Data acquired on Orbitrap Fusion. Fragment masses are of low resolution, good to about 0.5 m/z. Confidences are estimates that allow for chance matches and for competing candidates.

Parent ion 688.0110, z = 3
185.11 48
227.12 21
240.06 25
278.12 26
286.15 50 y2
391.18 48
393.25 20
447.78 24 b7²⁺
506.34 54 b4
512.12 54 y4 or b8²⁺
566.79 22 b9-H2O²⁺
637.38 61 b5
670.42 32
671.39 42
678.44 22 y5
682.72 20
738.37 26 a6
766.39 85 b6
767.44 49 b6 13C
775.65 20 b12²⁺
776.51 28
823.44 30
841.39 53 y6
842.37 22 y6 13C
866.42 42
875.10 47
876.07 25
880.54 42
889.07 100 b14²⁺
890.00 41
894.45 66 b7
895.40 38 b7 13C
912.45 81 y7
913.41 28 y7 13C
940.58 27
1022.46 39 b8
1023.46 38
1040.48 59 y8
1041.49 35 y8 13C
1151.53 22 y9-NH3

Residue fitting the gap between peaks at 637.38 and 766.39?
Gap 129.01: glutamate (E), residue mass 129.04.

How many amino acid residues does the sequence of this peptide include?
16 residues long.

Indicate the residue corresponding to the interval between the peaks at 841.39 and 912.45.
That is a gap of 71.06, so it matches alanine (A) (residue mass 71.04).

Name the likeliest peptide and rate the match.
1. R[Label:13C(6)15N(4)]PLEMEQQQAYR[Label:13C(6)15N(4)]PEMK[Label:13C(6)15N(2)] (confidence 0.99)